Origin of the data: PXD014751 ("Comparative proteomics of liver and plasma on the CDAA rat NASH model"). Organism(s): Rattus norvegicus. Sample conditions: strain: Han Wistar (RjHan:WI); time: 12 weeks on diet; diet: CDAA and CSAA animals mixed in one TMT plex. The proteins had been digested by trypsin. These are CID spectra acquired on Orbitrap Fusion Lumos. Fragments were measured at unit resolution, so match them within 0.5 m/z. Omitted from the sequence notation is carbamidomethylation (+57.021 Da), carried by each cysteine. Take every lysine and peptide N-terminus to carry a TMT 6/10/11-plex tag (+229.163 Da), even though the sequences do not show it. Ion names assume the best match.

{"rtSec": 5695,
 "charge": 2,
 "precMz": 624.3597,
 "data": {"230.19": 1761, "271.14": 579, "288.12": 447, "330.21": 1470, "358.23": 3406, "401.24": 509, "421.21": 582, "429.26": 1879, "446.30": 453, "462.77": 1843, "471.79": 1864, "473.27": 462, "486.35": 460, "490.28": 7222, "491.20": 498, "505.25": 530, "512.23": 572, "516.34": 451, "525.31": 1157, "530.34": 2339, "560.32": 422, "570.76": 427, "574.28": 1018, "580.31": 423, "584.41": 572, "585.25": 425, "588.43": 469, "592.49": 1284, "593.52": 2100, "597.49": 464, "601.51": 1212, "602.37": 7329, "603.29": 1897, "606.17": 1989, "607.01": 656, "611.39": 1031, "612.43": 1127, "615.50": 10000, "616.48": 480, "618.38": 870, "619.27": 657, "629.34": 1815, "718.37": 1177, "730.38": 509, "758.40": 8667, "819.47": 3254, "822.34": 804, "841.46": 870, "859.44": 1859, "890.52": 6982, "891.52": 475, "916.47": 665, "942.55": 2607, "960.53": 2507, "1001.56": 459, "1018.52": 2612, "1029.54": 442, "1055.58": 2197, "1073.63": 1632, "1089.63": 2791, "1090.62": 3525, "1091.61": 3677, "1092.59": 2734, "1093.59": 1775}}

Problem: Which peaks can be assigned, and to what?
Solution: y2-NH3+ 271.14, y2+ 288.12, a1+ 330.21, b1+ 358.23, a2+ 401.24, b2+ 429.26, y4-NH3+ 473.27, y4+ 490.28, y4+ isotope 491.20, b3-H2O+ 512.23, b3+ 530.34, b4-H2O+ 611.39, b4-NH3+ 612.43, prec-H2O++ 615.50, b4+ 629.34, y6+ 718.37, a5+ 730.38, b5+ 758.40, y7+ 819.47, b6-H2O+ 841.46, b6+ 859.44, y8+ 890.52, y8+ isotope 891.52, b7-H2O+ 942.55, b7+ 960.53, b8-H2O+ 1055.58, b8+ 1073.63

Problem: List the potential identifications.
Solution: QATVETTLR - confident, 99%

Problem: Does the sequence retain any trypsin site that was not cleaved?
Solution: No missed sites.

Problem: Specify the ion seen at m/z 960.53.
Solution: m/z 960.53 represents b7+, namely the first 7 residues (QATVETT), charge 1+.